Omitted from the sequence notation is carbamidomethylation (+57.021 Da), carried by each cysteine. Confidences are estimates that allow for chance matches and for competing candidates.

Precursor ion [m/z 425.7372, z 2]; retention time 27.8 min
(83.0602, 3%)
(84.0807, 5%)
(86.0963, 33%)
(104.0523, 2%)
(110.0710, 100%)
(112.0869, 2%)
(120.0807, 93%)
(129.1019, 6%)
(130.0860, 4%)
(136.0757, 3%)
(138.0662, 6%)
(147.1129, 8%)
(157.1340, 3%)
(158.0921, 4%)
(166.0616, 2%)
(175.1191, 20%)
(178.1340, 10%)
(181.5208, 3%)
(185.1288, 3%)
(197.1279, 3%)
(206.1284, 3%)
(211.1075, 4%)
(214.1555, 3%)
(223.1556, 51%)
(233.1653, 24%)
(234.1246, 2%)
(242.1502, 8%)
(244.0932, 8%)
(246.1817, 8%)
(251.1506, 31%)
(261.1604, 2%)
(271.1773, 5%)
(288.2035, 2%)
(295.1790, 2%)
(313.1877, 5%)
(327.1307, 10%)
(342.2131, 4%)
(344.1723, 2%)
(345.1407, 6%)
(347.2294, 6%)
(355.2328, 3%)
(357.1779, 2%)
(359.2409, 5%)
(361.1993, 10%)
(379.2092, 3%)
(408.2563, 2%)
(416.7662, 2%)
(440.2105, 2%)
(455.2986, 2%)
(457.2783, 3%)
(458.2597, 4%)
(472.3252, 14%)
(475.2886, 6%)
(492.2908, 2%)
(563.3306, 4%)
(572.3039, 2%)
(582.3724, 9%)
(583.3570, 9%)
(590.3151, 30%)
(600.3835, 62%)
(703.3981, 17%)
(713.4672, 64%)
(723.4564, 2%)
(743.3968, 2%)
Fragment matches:
- immonium K-NH3, 84.08
- immonium L/I, 86.10
- immonium F, 120.08
- y1-H2O, 129.10
- y1-NH3, 130.09
- y1, 147.11
- a2, 233.17
- y2, 246.18
- b2, 261.16
- internal-DQT-H2O, 327.13
- internal-DQT, 345.14
- y3, 347.23
- internal-LDQ, 357.18
- y4-H2O, 457.28
- y4-NH3, 458.26
- y4, 475.29
- y5-H2O, 572.30
- y5, 590.32
- y6, 703.40
Best candidate: FLDQTVK
Match probability: 99%
Modifications: none | Error: +0.3 ppm | Share of listed intensity explained: 35% | Source protein: N-acetylgalactosaminide beta-1,3-galactosyltransferase (TGME49_239752, S8FAQ9) | Protein positions: 229-235 | Species: Toxoplasma gondii | Observed mass: 849.460 Da

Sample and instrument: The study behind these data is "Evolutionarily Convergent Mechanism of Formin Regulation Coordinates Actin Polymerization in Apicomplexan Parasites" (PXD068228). Sample: Toxoplasma gondii ME49. Sample details: strain: ME49; extract: in-gel tryptic digest. Digested with trypsin. Analysis was carried out on Orbitrap Eclipse.